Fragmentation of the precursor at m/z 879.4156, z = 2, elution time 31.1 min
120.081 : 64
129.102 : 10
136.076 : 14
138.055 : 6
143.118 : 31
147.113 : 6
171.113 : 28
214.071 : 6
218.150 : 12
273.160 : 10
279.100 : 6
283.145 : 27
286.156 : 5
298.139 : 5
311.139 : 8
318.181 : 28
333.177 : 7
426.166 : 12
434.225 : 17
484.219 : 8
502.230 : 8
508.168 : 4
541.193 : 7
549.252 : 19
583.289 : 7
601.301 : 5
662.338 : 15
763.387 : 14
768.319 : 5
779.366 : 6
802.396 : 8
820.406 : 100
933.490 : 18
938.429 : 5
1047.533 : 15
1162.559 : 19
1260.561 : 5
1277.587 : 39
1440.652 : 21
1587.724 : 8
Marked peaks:
147.113,y1
218.150,y2
333.177,y3
434.225,y4
549.252,y5
662.338,y6
763.387,y7
820.406,y8
933.490,y9
1047.533,y10
1162.559,y11
1277.587,y12
1440.652,y13
1587.724,y14
171.113,b2
318.181,b3
938.429,b8
129.102,y1-H2O
802.396,y8-H2O
1260.561,y12-NH3
143.118,a2
279.100,int(YD)
283.145,int(FY-CO)
311.139,int(FY)
426.166,int(FYD)
508.168,int(YDDN)
541.193,int(FYDD)
120.081,imm F
136.076,imm Y
Likeliest peptide: AVFYDDNIGTLDTDAK
Estimated confidence: firm, 99%
Chemical formula: C77H116N18O29
Calculated monoisotopic mass: 1756.8156 Da
Error: +0.6 ppm
Bonds covered: 14 of 15
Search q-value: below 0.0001
Species: Cellulophaga lytica
Precursor neutral mass: 1756.817 Da
Order not shown by the fragments: A1-V2

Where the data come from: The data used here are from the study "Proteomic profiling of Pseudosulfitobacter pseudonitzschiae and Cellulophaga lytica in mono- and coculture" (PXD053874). Species in the dataset: Cellulophaga lytica and Pseudosulfitobacter pseudonitzschiae. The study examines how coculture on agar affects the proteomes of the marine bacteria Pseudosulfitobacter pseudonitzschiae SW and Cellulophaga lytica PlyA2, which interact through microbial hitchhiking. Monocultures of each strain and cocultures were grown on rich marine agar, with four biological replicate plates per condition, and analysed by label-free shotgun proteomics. Sample details: material: cells from agar colonies; medium: RMAR agar (1.2% agar). The enzyme used for digestion was trypsin. These are HCD spectra acquired on Orbitrap Exploris 480.